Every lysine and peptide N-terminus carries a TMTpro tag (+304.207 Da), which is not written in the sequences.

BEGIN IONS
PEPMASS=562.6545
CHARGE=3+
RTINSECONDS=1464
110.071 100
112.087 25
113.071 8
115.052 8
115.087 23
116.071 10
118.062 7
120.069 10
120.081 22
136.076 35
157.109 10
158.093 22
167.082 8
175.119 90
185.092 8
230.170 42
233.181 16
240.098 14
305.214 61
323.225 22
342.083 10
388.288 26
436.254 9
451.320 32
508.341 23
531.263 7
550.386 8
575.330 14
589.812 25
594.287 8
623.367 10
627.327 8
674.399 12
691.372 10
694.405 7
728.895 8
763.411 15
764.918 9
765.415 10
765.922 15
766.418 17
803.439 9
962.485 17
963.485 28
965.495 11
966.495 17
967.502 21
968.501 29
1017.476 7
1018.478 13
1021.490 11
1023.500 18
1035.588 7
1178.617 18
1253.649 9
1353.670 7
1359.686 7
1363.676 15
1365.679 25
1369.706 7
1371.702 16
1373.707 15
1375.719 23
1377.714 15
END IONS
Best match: MRVETAADGK 90%
PTMs: only the fixed ones; Calculated monoisotopic mass: 1684.9427 Da; Mass error: -0.6 ppm; Share of listed intensity explained: 21%; Cleavages seen: 5 of 9; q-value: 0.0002; Neutral mass: 1684.942 Da; Order not shown by the fragments: R2-A6
Labelled peaks: {"tag ion": 305.214, "y1": 451.320, "b8^2": 589.812, "imm(R-NH3)": 112.087, "y2": 508.341, "b8": 1178.617, "b2-NH3": 575.330, "b3-NH3": 674.399, "y3": 623.367, "b1": 436.254, "b4-NH3": 803.439, "y4": 694.405}

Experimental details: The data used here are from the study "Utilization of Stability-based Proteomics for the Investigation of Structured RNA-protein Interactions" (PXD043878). The sample was obtained from Homo sapiens. Cleavage enzyme: trypsin. Instrument: Orbitrap Exploris 480, HCD.